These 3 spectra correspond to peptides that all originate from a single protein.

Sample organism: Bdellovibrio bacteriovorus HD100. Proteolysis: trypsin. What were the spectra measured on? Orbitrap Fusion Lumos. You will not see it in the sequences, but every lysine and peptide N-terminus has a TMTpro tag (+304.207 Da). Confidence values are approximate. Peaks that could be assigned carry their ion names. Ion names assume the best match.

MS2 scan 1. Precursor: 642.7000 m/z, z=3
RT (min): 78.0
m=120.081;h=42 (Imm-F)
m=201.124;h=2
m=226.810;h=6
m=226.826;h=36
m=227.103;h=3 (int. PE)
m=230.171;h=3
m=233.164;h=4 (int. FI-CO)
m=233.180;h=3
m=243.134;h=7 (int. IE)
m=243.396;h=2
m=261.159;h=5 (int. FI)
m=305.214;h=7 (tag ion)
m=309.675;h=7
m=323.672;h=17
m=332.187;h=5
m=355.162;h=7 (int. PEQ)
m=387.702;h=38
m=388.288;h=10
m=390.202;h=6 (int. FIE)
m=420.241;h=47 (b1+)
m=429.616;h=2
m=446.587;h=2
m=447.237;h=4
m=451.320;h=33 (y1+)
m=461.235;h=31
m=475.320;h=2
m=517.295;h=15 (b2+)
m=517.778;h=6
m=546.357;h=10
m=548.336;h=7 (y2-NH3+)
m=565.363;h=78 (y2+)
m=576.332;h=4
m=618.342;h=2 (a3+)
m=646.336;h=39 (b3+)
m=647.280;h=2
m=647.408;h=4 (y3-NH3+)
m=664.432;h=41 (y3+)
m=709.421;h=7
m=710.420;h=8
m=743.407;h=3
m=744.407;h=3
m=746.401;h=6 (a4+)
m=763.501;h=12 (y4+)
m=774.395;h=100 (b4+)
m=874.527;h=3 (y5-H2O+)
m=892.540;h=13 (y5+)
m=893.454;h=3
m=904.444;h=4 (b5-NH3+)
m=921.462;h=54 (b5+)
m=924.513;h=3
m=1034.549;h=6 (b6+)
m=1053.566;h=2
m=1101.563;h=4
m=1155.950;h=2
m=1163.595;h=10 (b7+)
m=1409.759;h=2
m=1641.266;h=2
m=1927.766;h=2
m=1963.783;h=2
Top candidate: DPEQFIEVVNK
Estimated confidence: confident, 99%

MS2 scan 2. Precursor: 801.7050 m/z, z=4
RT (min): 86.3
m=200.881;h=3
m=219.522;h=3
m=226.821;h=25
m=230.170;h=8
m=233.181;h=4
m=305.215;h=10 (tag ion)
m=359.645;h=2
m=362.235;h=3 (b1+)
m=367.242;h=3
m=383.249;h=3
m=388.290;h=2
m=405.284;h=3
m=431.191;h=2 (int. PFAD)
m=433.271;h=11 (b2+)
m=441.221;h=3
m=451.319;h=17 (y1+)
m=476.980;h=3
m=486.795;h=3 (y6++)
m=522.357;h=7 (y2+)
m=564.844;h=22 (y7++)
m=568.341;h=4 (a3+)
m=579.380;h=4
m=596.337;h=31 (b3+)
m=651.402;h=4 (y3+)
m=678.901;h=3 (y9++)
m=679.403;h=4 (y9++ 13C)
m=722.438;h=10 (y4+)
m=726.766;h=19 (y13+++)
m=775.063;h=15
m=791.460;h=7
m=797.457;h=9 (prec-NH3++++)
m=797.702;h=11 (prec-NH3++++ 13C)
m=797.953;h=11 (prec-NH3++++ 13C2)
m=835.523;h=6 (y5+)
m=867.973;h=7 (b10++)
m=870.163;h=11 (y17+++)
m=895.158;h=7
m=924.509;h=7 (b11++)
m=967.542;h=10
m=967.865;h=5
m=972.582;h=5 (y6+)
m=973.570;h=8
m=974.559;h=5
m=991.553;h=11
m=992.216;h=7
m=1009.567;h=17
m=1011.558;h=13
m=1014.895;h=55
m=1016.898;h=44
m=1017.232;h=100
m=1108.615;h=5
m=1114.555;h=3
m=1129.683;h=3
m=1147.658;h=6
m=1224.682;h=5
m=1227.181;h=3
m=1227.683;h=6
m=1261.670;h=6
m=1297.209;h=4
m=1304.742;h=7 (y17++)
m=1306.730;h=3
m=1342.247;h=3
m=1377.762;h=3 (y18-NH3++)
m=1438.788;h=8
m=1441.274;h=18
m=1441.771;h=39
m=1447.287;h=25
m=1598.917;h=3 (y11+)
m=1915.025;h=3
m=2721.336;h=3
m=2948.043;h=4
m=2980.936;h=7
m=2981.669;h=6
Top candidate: GAYPFADFKEIIDRHLAEAK
Estimated confidence: confident, 99%

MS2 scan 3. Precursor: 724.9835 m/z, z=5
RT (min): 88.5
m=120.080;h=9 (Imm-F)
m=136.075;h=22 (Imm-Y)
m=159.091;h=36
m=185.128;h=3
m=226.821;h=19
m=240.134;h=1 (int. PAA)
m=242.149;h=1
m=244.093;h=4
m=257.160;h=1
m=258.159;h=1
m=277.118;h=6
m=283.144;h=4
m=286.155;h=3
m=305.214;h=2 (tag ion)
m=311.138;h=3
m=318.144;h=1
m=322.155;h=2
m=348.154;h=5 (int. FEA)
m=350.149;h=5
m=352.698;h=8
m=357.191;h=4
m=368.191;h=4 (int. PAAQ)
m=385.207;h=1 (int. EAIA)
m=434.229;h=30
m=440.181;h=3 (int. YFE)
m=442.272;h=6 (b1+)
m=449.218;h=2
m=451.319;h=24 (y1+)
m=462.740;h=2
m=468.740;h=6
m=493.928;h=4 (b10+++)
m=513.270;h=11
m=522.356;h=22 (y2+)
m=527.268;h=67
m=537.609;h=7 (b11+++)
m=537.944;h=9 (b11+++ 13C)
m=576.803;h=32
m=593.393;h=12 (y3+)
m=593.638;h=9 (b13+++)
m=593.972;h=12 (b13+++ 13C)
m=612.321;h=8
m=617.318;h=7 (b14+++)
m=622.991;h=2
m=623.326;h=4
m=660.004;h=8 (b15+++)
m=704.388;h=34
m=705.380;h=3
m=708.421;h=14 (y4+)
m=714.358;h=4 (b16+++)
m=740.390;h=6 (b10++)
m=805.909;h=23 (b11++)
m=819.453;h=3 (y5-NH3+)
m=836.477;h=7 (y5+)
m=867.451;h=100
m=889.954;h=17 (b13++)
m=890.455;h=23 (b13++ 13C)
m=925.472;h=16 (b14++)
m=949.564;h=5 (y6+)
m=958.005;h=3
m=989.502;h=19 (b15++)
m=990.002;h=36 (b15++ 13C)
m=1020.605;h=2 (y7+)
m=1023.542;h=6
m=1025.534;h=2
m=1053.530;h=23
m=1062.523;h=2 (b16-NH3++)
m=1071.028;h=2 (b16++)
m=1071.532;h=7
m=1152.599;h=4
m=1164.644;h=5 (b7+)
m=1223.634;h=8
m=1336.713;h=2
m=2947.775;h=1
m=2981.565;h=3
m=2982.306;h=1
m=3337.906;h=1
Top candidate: HLPLDFHPM(+15.99)AMPAAQYFEAIALQDAAK
Estimated confidence: probable, 95%

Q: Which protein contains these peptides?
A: Disulfide interchange protein (Bd0789, Q6MPQ8).

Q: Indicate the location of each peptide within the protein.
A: DPEQFIEVVNK (44-54), HLPLDFHPMAMPAAQYFEAIALQDAAK (138-164), GAYPFADFKEIIDRHLAEAK (241-260).

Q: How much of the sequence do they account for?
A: The sequence coverage is 58 of 260 residues, equal to 22%.